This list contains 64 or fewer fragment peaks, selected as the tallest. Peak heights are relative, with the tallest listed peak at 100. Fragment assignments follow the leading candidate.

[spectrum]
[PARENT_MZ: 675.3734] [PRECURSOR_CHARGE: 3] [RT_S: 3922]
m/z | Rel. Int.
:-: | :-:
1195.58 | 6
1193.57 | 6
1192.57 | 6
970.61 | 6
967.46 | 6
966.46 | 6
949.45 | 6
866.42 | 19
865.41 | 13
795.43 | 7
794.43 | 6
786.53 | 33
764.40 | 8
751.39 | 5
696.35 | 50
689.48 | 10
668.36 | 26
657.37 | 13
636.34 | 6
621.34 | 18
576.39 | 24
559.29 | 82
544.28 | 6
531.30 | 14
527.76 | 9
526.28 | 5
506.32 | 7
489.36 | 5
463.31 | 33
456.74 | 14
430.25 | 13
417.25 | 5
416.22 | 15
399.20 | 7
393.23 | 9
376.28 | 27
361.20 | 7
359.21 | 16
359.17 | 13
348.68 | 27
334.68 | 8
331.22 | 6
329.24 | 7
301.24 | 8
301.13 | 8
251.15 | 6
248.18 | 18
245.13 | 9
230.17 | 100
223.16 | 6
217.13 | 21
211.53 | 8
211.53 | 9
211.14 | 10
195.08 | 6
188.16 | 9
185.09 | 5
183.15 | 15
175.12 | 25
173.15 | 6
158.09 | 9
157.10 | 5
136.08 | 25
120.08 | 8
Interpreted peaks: 230.17 (intact tag) | 559.29 (b3) | 696.35 (b4) | 463.31 (y2) | 786.53 (y5) | 376.28 (y1) | 348.68 (b4++) | 668.36 (a4) | 576.39 (y3) | 359.21 (b1) | 531.30 (a3) | 359.17 (internal PFN) | 430.25 (b2) | 689.48 (y4) | 527.76 (b7++) | 120.08 (F immonium) | 223.16 (y2-H2O++) | 970.61 (y7) | 331.22 (a1)
Likeliest peptide: (tmt)-EAEHPFNPSPLLSK(tmt)
Estimated confidence: fairly high, 90%
Mods: a TMT 6/10/11-plex tag on the N-terminus and a TMT 6/10/11-plex tag on K14
Formula: C87[13C]8H148N20[15N]2O26
Share of listed intensity explained: 54%
Bonds covered: 10 of 13
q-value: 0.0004
From protein: Cytochrome P450 2D26 (Cyp2d26, Q8CIM7)
Residues: 170-183
Organism: Mus musculus
Looks chimeric with: (tmt)-YLDEDTVYHLQPSGR (3+, m/z 674.68): 175.12 (y1) | 416.22 (y4) | 506.32 (b2) | 544.28 (y5) | 621.34 (b3) | 657.37 (y6) | 794.43 (y7) | 865.41 (b5) | 966.46 (b6)

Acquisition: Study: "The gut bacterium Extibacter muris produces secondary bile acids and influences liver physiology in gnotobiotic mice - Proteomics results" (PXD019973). Sample species: Mus musculus. Experimental condition: material: liver. Proteolysis was carried out with trypsin. What were the spectra measured on? Q Exactive HF.